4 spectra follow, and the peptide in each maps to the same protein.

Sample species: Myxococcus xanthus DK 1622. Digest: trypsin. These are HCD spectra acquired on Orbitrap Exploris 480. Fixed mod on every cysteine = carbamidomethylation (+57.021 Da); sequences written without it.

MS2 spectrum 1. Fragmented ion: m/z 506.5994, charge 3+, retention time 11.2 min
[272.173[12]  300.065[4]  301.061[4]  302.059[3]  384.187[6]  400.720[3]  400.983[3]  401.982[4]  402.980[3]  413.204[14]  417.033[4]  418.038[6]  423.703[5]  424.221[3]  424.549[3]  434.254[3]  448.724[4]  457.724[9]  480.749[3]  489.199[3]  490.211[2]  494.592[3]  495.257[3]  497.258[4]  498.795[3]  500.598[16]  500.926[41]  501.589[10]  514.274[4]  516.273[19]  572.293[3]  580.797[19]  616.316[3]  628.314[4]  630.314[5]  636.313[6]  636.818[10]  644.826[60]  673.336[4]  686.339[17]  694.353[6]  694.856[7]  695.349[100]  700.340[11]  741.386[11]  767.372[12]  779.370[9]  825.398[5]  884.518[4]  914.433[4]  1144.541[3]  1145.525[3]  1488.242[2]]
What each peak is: 695.349: y12++ | 644.826: y11++ | 500.926: p-NH3+++ | 580.797: y10++ | 516.273: y9++ | 686.339: y12-H2O++ | 500.598: p-H2O+++ | 636.818: b11++ | 636.313: y11-NH3++ | 514.274: y4-NH3 | 628.314: b11-NH3++ | 480.749: y8++ | 572.293: b10++
Possible sequences:
  KTQEAMNAIREAR [very strong]

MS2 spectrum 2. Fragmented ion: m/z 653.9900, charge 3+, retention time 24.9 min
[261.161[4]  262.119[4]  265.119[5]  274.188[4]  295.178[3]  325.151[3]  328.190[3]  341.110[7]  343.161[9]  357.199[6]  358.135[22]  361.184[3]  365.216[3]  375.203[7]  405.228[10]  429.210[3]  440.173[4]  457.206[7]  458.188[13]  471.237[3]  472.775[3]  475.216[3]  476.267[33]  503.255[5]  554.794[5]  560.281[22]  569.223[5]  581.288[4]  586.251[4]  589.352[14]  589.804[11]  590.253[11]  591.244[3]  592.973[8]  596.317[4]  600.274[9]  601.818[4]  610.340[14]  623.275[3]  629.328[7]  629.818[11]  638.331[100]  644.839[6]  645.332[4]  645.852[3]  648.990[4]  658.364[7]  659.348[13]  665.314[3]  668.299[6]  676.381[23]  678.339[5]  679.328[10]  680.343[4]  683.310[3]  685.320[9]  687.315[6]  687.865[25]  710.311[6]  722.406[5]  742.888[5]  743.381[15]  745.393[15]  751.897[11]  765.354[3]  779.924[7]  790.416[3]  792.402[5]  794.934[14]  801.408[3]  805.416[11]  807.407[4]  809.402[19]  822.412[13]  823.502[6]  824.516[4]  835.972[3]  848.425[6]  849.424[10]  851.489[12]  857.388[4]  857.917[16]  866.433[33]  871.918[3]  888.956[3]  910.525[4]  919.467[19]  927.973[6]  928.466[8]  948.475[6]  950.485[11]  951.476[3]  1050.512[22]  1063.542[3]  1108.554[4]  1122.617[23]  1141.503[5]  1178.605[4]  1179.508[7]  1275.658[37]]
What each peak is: 638.331: y11++ | 1275.658: y11 | 866.433: y15++ | 476.267: y4 | 687.865: y12++ | 676.381: y6 | 1050.512: y9 | 358.135: int(NDQ) | 919.467: y8 | 809.402: y14++ | 857.917: y15-NH3++ | 743.381: y13-NH3++ | 589.352: y5 | 458.188: b4 | 659.348: y6-NH3 | 629.818: y11-NH3++ | 589.804: y10++ | 751.897: y13++ | 805.416: y7 | 405.228: y3 | 343.161: b3 | 685.320: b6 | 457.206: int(NDQV) | 658.364: y6-H2O | 629.328: y11-H2O++ | 687.315: int(PKMNES) | 569.223: b5-NH3 | 742.888: y13-H2O++ | 440.173: b4-H2O | 1178.605: y10 | 586.251: b5 | 274.188: y2 | 581.288: y10-NH3++ | 295.178: y5++ | 471.237: int(PKMN) | 325.151: b3-H2O
Possible sequences:
  DLNDQVPKMNESIAMVR [very strong]

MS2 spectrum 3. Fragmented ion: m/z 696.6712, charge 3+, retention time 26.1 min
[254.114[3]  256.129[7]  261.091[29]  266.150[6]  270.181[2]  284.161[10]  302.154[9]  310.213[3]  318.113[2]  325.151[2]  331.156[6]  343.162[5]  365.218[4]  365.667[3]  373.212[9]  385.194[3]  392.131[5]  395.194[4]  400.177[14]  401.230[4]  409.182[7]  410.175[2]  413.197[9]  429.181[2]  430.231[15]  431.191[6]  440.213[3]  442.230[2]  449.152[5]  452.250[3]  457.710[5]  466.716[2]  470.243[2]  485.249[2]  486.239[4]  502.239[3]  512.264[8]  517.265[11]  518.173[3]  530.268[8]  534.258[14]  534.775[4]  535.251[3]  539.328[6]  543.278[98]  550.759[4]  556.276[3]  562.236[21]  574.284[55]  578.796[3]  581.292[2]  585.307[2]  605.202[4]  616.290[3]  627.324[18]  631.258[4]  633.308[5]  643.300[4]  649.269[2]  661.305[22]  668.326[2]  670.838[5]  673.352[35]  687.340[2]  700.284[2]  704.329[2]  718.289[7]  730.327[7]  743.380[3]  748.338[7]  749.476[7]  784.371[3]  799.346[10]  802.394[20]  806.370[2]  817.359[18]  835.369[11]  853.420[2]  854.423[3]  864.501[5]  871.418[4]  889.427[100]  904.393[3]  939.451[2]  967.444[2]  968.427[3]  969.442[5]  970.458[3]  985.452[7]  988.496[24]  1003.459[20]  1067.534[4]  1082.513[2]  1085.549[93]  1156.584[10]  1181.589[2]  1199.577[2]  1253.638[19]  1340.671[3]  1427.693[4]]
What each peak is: 889.427: y9 | 543.278: y11++ | 1085.549: y11 | 574.284: y6 | 673.352: y7 | 261.091: b2 | 988.496: y10 | 661.305: b6 | 562.236: b5 | 1003.459: b10 | 802.394: y8 | 1253.638: y13 | 817.359: b8-H2O | 627.324: y13++ | 430.231: y4 | 835.369: b8 | 517.265: y5 | 1156.584: y12 | 284.161: int(PVS) | 302.154: int(MGL) | 373.212: y3 | 730.327: b7-H2O | 256.129: int(SPA) | 985.452: b10-H2O | 748.338: b7 | 266.150: int(PAP) | 449.152: b4 | 343.162: int(SSPA) | 392.131: b3 | 670.838: y14++ | 633.308: a6 | 871.418: y9-H2O | 486.239: y10-NH3++ | 1427.693: y15 | 1067.534: y11-H2O | 643.300: b6-H2O | 365.218: int(PAPV) | 578.796: y12++ | 1340.671: y14 | 556.276: y6-H2O | 452.250: int(PAPVS) | 270.181: int(GLV) | 318.113: int(EMG) | 1199.577: b12 | 581.292: int(PAPVSE)
Possible sequences:
  MEMGLVSSPAPVSEVGSGPEK [very strong]

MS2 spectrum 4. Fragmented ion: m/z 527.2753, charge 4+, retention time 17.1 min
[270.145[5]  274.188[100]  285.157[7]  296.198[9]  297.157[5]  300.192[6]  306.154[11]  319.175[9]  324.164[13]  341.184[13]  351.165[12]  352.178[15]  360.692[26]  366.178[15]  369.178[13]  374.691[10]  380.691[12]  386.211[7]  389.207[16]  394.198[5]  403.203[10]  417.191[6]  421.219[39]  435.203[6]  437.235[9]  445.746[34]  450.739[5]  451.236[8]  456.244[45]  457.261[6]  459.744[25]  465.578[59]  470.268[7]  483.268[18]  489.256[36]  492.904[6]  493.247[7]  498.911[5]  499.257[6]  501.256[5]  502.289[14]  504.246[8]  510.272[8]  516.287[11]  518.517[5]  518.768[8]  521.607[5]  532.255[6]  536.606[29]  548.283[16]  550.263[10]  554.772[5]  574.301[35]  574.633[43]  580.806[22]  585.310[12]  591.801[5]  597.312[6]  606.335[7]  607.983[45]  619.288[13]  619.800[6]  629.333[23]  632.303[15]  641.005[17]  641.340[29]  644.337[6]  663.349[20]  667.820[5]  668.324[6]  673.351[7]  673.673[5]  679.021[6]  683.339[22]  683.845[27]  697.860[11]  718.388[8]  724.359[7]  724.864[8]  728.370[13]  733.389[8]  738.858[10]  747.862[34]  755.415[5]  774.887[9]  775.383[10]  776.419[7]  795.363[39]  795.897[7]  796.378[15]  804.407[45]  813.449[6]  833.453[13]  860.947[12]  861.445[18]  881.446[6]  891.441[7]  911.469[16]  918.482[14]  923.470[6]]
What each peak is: 274.188: y2 | 607.983: y15+++ | 804.407: y13++ | 574.633: y14+++ isotope | 795.363: y6 | 574.301: y14+++ | 747.862: y12++ | 536.606: y13+++ | 641.340: y16+++ isotope | 683.845: y11++ isotope | 683.339: y11++ | 861.445: y14++ isotope | 641.005: y16+++ | 548.283: b10-NH3++ | 911.469: y15++ | 632.303: y5 | 369.178: b4-NH3 | 619.288: y10++ | 860.947: y14++ | 738.858: y12-H2O++ | 504.246: y4 | 285.157: b3 | 795.897: y13-NH3++ | 679.021: y17+++ | 498.911: y12+++ | 554.772: y9++
Possible sequences:
  ANVTLLEKENAKYQDDVR [very strong]

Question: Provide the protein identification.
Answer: PspA/IM30 family protein (MXAN_5703, Q1D0I2).

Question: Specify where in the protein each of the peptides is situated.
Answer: DLNDQVPKMNESIAMVR (33-49), ANVTLLEKENAKYQDDVR (50-67), KTQEAMNAIREAR (130-142), MEMGLVSSPAPVSEVGSGPEK (216-236).

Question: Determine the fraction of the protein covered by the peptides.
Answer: The sequence coverage is 69 of 245 residues, equal to 28%.